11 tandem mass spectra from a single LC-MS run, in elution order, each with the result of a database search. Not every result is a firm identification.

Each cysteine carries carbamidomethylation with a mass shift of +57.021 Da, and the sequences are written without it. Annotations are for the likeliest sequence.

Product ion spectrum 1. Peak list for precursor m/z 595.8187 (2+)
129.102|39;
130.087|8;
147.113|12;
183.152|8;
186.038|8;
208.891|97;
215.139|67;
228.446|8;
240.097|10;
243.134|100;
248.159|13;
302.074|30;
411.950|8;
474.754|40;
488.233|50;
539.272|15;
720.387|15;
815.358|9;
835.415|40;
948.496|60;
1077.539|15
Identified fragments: 129.102 y1-H2O, 130.087 y1-NH3, 147.113 y1, 215.139 a2, 243.134 b2, 248.159 y2, 474.754 y8²⁺, 539.272 y9²⁺, 720.387 y6, 835.415 y7, 948.496 y8, 1077.539 y9
Interpretation: IEIDTKNETK 99%

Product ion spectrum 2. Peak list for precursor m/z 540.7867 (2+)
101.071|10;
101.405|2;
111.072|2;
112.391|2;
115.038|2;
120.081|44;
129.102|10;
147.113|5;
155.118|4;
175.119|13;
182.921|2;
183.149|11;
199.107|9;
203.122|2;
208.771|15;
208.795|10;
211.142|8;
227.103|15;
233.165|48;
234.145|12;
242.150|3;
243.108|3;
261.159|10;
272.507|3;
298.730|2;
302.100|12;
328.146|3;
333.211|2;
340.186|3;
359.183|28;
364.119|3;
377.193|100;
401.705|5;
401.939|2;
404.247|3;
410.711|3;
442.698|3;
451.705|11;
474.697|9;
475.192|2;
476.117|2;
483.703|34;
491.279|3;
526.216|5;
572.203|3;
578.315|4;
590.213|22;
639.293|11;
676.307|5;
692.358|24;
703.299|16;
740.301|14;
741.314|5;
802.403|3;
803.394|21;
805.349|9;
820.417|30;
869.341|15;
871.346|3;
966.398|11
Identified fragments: 101.071 Imm-Q, 120.081 Imm-F, 129.102 y1-H2O, 147.113 y1, 233.165 a2, 234.145 y2, 261.159 b2, 333.211 y3, 401.705 y8-H2O²⁺, 404.247 y4, 410.711 y8²⁺, 491.279 y5, 578.315 y6, 692.358 y7, 802.403 y8-H2O, 803.394 y8-NH3, 820.417 y8
Interpretation: FLQNSSAVSK 99%

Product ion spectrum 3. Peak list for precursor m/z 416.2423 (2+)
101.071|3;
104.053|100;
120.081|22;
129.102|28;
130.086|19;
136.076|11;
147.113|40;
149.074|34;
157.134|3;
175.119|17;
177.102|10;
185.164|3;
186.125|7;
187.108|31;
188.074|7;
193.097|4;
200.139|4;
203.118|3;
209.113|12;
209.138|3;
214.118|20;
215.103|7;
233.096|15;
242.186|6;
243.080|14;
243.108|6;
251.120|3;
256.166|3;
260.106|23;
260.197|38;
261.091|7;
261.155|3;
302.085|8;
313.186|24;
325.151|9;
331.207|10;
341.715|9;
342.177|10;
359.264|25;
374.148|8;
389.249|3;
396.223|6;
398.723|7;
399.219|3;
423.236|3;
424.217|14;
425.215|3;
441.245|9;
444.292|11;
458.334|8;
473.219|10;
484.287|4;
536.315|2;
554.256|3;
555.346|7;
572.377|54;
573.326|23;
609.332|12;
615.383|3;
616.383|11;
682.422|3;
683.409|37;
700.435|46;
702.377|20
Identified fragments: 101.071 Imm-Q, 104.053 Imm-M, 129.102 y1-H2O, 130.086 y1-NH3, 147.113 y1, 186.125 NV-CO internal, 214.118 NV internal, 242.186 y2-H2O, 243.080 b2-NH3, 243.108 QN internal, 260.106 b2, 260.197 y2, 313.186 NVV internal, 342.177 QNV internal, 359.264 y3, 374.148 b3, 441.245 QNVV internal, 458.334 y4, 473.219 b4, 555.346 y5-NH3, 572.377 y5, 683.409 y6-NH3, 700.435 y6
Interpretation: MQNVVLK 99%

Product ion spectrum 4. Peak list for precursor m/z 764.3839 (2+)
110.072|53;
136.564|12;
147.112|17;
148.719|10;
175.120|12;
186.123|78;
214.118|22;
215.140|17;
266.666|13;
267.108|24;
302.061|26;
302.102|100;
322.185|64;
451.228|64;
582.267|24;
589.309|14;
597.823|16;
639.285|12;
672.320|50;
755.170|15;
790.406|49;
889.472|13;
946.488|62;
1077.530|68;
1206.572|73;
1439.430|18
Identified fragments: 110.072 Imm-H, 175.120 y1, 267.108 HE internal, 322.185 b3, 451.228 b4, 582.267 b5, 639.285 b6, 672.320 y13²⁺, 790.406 y8, 889.472 y9, 946.488 y10, 1077.530 y11, 1206.572 y12
Interpretation: ALHEMGVTGAEVTGR 99%

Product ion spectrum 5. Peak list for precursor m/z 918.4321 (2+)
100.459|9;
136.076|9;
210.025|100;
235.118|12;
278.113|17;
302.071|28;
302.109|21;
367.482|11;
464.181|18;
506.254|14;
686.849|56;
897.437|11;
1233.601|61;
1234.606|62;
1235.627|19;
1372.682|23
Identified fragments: 136.076 Imm-Y, 278.113 b2, 464.181 b4, 506.254 y6, 686.849 y13²⁺, 897.437 y9, 1372.682 y13
Interpretation: YNADPHQLYEVSGSAGK 90%

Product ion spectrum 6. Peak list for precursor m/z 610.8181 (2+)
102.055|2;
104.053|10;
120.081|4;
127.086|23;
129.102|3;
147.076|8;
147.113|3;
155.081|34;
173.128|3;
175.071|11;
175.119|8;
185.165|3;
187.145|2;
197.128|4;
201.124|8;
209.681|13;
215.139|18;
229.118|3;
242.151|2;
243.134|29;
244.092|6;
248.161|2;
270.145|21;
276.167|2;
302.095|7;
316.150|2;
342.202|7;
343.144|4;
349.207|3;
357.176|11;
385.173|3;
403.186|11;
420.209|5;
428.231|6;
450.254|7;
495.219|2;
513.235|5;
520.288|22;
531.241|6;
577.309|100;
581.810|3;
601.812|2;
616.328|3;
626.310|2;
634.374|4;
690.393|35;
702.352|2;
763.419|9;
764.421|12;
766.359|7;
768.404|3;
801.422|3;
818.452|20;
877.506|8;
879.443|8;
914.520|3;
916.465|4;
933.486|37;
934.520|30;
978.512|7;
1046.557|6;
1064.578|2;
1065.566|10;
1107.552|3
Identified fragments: 102.055 Imm-E, 104.053 Imm-M, 129.102 y1-H2O, 147.113 y1, 215.139 a2, 243.134 b2, 342.202 b3, 601.812 p-H2O²⁺, 766.359 y6, 879.443 y7, 978.512 y8, 1107.552 y9
Interpretation: IEVIMNLM[Oxidation]NK 55%; IEVIM[Oxidation]NLMNK 35%
These differ only in where the modification sits.
Another precursor seems to contribute: GPMGLEALTTTK [z=2] - 155.081 b2, 248.161 y2, 343.144 b4, 349.207 y3, 450.254 y4, 634.374 y6, 763.419 y7

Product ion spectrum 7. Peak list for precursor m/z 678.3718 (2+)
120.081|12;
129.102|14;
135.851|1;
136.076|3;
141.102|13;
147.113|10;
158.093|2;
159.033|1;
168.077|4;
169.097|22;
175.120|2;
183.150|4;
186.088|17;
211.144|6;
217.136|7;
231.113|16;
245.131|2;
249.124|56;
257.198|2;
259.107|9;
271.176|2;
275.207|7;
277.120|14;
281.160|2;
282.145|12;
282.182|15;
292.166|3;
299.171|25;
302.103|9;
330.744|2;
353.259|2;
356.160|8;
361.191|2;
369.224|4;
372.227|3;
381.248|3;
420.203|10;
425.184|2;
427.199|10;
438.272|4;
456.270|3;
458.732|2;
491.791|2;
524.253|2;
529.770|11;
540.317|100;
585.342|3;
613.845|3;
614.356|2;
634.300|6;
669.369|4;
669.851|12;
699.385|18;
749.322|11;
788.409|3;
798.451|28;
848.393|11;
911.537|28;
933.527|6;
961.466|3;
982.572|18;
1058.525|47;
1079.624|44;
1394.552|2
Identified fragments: 120.081 Imm-F, 129.102 y1-H2O, 136.076 Imm-Y, 141.102 PA-CO internal, 147.113 y1, 169.097 PA internal, 245.131 FP internal, 249.124 a2, 257.198 y2-H2O, 259.107 b2-H2O, 275.207 y2, 277.120 b2, 282.182 PAL internal, 292.166 YK internal, 356.160 b3-H2O, 361.191 VNF internal, 381.248 PALV internal, 425.184 NFY internal, 427.199 b4-H2O, 438.272 y3, 456.270 y7²⁺, 491.791 y8²⁺, 524.253 VNFY internal, 540.317 y9²⁺, 585.342 y4, 613.845 y10²⁺, 669.369 p-H2O²⁺, 669.851 p-NH3²⁺, 699.385 y5, 798.451 y6, 911.537 y7, 982.572 y8, 1079.624 y9
Interpretation: EFPALVNFYKK 99%

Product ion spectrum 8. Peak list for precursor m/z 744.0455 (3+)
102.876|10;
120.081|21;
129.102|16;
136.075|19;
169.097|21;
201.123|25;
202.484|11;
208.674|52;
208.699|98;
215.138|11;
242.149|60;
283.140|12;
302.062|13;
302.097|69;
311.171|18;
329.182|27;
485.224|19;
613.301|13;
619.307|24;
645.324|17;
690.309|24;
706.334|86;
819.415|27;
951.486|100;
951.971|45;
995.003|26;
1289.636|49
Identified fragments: 129.102 y1-H2O, 169.097 PA internal, 201.123 LS internal, 242.149 b3, 283.140 PAN internal, 311.171 b4-H2O, 329.182 b4, 619.307 y6, 645.324 y12²⁺, 706.334 y7, 819.415 y8, 951.486 y18²⁺, 995.003 y19²⁺, 1289.636 y12
Interpretation: AGLSPANAMKPMELLSGGEQTK 90%

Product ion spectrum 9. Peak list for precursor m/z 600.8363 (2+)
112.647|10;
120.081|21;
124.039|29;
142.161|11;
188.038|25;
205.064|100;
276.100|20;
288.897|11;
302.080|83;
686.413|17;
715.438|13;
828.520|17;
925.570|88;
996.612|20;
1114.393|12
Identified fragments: 205.064 b2, 276.100 b3, 715.438 y6, 828.520 y7, 925.570 y8, 996.612 y9
Interpretation: GM[Oxidation]APIIDNILK 90%

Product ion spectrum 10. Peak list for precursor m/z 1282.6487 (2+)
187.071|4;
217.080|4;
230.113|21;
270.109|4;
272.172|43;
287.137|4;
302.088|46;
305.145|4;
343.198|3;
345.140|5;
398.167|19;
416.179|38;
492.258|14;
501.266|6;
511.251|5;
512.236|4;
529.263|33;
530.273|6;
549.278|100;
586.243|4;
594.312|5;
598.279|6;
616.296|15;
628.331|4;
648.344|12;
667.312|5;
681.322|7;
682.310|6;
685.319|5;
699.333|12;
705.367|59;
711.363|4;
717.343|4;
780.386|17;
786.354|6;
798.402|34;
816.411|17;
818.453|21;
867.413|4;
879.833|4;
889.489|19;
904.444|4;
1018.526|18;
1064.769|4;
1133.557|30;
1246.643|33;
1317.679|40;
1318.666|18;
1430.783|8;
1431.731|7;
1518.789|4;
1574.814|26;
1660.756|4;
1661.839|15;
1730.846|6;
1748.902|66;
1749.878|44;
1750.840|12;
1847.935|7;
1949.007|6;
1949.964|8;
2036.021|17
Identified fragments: 187.071 b2, 217.080 DT internal, 230.113 TQ internal, 270.109 b3-H2O, 272.172 y2, 343.198 TQI internal, 345.140 DTQ internal, 398.167 b4-H2O, 416.179 b4, 492.258 y4, 501.266 a5, 511.251 b5-H2O, 512.236 b5-NH3, 529.263 b5, 549.278 y5, 598.279 b6-H2O, 616.296 b6, 648.344 y6, 699.333 b7-H2O, 705.367 y7, 717.343 b7, 798.402 b8-H2O, 816.411 b8, 818.453 y8, 889.489 y9, 1018.526 y10, 1133.557 y11, 1246.643 y12, 1317.679 y13, 1318.666 b14, 1430.783 y14, 1431.731 b15, 1574.814 y16, 1661.839 y17, 1730.846 y18-H2O, 1748.902 y18, 1847.935 y19, 1949.007 y20, 2036.021 y21
Interpretation: ADTQISTVSSGSLALDEALGVGGYPR 99%

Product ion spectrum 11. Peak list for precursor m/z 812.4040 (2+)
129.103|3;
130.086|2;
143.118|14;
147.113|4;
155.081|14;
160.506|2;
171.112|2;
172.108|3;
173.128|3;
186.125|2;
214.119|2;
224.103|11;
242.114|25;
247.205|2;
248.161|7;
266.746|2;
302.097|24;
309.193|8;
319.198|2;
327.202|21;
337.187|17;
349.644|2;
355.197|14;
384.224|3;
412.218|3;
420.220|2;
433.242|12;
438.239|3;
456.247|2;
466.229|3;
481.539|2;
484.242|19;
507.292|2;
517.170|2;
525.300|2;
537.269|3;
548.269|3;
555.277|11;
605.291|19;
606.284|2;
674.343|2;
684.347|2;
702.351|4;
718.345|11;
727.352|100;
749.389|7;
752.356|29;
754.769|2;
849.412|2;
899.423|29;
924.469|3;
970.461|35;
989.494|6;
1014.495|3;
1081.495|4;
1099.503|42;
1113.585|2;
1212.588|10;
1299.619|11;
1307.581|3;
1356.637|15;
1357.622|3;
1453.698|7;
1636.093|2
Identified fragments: 129.103 y1-H2O, 130.086 y1-NH3, 143.118 a2, 147.113 y1, 155.081 PG internal, 171.112 b2, 224.103 PGS-H2O internal, 242.114 PGS internal, 248.161 y2, 319.198 y3, 355.197 LPGS internal, 384.224 a5, 412.218 b5, 433.242 y4, 484.242 PGSIE internal, 507.292 b6-H2O, 525.300 b6, 548.269 y5, 555.277 PGSIEA internal, 605.291 y6, 718.345 y14-H2O²⁺, 727.352 y14²⁺, 752.356 y7, 899.423 y8, 970.461 y9, 1081.495 y10-H2O, 1099.503 y10, 1212.588 y11, 1299.619 y12, 1356.637 y13, 1453.698 y14
Interpretation: GLPGSIEAFFGDNATK 99%

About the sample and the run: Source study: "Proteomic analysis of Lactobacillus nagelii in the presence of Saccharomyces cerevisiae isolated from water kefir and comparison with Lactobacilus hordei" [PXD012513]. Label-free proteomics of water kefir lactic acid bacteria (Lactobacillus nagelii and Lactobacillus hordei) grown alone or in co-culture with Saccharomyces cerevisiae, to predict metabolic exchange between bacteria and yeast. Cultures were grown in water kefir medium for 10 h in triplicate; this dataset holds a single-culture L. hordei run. Experimental condition: organism: Liquorilactobacillus hordei; strain: TMW 1.1822; material: whole culture cells; treatment: none (single culture); time: 10 hour; medium: water kefir medium. Proteins were subjected to digestion with trypsin. Instrument: Q Exactive HF; fragmentation: HCD.